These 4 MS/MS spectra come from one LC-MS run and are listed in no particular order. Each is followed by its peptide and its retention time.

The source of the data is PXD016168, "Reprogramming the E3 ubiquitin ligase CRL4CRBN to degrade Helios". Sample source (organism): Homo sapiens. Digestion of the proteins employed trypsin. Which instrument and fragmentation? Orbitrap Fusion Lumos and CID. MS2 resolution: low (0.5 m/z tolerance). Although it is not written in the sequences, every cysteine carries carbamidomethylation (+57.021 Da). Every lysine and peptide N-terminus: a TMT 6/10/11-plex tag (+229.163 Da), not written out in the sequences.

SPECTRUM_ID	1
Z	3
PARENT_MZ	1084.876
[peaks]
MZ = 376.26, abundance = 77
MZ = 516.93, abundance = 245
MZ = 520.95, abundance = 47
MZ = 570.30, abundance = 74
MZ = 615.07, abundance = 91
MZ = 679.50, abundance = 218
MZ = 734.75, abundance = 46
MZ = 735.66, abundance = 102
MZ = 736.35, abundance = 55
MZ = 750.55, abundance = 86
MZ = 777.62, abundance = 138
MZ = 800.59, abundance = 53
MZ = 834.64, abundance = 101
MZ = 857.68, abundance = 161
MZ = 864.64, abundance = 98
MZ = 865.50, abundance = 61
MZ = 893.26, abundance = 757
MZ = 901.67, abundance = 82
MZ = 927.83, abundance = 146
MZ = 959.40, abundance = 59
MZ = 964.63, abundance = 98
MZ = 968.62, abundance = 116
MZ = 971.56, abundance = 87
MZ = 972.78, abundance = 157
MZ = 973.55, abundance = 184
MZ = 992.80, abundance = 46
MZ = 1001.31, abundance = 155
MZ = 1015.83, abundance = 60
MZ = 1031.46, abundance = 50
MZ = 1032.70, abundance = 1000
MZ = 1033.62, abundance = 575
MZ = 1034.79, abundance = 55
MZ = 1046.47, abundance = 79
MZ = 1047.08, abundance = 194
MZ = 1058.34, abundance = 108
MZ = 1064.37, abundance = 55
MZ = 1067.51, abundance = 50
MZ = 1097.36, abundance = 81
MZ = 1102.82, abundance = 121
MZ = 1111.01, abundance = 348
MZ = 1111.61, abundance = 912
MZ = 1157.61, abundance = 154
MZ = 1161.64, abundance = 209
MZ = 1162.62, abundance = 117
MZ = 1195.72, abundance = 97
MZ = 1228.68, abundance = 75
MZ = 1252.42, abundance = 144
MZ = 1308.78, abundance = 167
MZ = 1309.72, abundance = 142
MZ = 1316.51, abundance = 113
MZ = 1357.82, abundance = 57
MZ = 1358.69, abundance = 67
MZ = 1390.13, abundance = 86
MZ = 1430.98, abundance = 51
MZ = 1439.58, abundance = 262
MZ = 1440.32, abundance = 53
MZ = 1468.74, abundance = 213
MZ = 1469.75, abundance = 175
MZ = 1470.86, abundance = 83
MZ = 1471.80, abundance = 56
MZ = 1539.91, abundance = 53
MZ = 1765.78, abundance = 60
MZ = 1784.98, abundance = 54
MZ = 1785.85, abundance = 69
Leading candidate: AYHEQLSVAEIT(fo)NACFEPANQM(ox)VK [highly likely]
Ion assignments: [(1032.70, "y7+"), (893.26, "b14++"), (1033.62, "y7+ iso1"), (1111.01, "b17++"), (1439.58, "b23++"), (516.93, "y7++"), (679.50, "b10++"), (1468.74, "y10+"), (1161.64, "y8+"), (1469.75, "y10+ iso1"), (1308.78, "y9+"), (857.68, "b13++"), (1157.61, "b8+"), (1252.42, "b20++"), (1309.72, "y9+ iso1"), (1162.62, "y8+ iso1"), (1316.51, "b21++"), (864.64, "y5+"), (615.07, "b9++"), (971.56, "b6+"), (1390.13, "b22++"), (750.55, "y4+"), (1046.47, "b16++"), (376.26, "y1+"), (1228.68, "b9+"), (1785.85, "b14+ iso1"), (865.50, "y5+ iso1"), (1765.78, "y13-NH3+"), (1357.82, "b10+"), (1784.98, "b14+"), (800.59, "b12++"), (1539.91, "y11+")]
tR = 148.8 min

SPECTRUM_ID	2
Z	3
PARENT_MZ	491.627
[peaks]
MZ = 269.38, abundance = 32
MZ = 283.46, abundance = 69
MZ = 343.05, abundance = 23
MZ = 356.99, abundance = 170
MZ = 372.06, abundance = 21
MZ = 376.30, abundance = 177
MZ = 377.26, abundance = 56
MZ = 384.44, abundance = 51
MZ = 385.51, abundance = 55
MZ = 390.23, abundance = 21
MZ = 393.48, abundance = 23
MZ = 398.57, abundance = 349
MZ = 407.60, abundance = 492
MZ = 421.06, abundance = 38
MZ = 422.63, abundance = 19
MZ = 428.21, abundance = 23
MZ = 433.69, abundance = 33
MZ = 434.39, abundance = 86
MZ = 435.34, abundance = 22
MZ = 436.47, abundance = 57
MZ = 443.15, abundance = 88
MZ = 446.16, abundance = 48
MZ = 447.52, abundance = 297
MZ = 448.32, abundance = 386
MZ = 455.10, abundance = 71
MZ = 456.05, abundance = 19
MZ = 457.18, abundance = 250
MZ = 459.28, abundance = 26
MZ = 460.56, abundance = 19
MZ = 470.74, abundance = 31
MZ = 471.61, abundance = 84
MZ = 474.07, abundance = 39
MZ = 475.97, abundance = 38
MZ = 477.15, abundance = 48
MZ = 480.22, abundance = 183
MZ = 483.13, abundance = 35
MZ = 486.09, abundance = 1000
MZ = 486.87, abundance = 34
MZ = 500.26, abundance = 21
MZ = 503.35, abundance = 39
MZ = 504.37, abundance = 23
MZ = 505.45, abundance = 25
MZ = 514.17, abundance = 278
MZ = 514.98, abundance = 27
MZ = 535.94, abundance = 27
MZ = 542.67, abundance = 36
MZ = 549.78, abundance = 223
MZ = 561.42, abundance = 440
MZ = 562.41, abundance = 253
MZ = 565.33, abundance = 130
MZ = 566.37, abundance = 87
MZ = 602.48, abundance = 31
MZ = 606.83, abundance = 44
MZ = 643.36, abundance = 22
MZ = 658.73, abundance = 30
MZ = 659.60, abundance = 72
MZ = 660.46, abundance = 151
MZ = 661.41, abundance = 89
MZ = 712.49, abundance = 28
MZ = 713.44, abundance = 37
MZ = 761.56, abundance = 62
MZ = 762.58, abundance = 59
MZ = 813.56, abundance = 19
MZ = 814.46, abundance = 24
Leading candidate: PTHFTVNAK [almost certain]
Ion assignments: [(407.60, "b5++"), (561.42, "y3+"), (457.18, "b6++"), (549.78, "b8++"), (376.30, "y1+"), (356.99, "b4++"), (660.46, "y4+"), (565.33, "b3+"), (761.56, "y5+"), (377.26, "y1+ iso1"), (712.49, "b4+"), (813.56, "b5+")]
tR = 39.6 min

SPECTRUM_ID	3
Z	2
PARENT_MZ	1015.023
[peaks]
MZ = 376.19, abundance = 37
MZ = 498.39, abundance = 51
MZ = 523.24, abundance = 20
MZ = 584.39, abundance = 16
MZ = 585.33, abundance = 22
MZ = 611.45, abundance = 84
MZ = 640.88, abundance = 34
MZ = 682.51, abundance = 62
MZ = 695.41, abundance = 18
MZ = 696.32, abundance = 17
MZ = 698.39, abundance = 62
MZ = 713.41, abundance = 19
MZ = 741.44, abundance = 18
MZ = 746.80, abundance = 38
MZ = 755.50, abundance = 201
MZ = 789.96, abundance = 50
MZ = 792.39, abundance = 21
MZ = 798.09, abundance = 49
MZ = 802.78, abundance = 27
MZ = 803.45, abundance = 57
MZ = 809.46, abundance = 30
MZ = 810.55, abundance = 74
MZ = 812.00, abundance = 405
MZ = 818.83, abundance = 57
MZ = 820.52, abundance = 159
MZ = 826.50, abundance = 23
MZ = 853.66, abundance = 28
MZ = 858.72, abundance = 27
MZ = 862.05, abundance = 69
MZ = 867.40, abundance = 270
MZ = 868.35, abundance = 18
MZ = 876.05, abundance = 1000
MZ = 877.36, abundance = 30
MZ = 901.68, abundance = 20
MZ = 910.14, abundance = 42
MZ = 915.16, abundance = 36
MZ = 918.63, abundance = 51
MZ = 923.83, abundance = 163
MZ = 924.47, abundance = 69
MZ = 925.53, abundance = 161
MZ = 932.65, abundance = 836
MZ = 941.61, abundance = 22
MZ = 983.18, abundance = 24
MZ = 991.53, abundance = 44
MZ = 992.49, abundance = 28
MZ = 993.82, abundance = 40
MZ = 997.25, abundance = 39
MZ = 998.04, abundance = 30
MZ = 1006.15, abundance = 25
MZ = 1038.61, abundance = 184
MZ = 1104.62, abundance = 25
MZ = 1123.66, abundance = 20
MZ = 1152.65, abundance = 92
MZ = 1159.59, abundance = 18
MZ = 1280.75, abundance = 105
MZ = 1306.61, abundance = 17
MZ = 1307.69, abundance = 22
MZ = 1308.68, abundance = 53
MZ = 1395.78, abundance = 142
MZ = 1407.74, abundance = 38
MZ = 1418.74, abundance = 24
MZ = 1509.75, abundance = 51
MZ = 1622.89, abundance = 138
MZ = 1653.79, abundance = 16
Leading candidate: MHIAQDINQDNLQLF [almost certain]
Ion assignments: [(876.05, "b13++"), (932.65, "b14++"), (812.00, "b12++"), (755.50, "b11++"), (1038.61, "b7+"), (925.53, "b6+"), (1395.78, "b10+"), (1622.89, "b12+"), (1280.75, "b9+"), (1152.65, "b8+"), (611.45, "b3+"), (810.55, "b5+"), (682.51, "b4+"), (498.39, "b2+"), (1509.75, "b11+"), (991.53, "y8+"), (992.49, "y8+ iso1"), (1104.62, "y9+"), (1006.15, "precursor-H2O++"), (1418.74, "y12+"), (792.39, "b5-H2O+")]
tR = 172.4 min

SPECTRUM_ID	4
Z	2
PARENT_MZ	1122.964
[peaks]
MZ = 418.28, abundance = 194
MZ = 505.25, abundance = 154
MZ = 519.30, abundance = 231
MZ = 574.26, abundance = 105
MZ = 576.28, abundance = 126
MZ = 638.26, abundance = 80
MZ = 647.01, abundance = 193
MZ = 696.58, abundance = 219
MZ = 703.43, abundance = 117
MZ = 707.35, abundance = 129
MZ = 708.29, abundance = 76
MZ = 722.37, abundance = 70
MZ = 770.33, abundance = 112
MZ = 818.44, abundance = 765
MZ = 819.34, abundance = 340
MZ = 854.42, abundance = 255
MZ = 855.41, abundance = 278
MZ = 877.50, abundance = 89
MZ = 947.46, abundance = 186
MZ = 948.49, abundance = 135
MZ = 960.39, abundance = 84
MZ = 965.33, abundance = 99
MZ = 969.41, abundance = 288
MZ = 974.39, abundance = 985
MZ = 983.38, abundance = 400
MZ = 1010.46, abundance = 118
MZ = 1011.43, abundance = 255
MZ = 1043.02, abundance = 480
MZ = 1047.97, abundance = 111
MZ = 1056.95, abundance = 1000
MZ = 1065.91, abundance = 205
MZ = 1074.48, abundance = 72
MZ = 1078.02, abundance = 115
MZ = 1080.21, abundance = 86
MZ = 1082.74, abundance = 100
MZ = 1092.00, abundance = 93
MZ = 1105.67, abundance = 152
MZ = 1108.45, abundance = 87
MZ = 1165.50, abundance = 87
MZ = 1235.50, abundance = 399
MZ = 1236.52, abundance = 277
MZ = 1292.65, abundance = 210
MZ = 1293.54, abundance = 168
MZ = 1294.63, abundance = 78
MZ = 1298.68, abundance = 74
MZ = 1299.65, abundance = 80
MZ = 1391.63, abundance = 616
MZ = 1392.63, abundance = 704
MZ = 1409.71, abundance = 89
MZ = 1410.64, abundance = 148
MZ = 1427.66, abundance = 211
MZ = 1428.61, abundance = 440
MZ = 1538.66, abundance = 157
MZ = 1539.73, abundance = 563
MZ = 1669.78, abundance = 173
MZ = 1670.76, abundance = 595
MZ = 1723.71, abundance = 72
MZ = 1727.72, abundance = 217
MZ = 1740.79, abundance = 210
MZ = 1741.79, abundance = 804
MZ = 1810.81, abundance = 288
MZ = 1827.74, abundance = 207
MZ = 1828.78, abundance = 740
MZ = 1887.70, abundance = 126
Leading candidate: ECPSDECGAGVFMASHFD [almost certain]
Ion assignments: [(818.44, "b5+"), (1391.63, "b11+"), (1235.50, "b9+"), (819.34, "b5+ iso1"), (1236.52, "b9+ iso1"), (854.42, "y7+"), (519.30, "b2+"), (1427.66, "y13+"), (1740.79, "b14+"), (1292.65, "b10+"), (1827.74, "b15+"), (418.28, "y3+"), (947.46, "b6+"), (1669.78, "b13+"), (1293.54, "b10+ iso1"), (1538.66, "b12+"), (505.25, "y4+"), (948.49, "b6+ iso1"), (707.35, "y6+"), (576.28, "y5+"), (1010.46, "y9+"), (703.43, "b4+"), (1409.71, "y13-H2O+"), (708.29, "y6+ iso1"), (1298.68, "y12+"), (1723.71, "b14-NH3+")]
tR = 118.1 min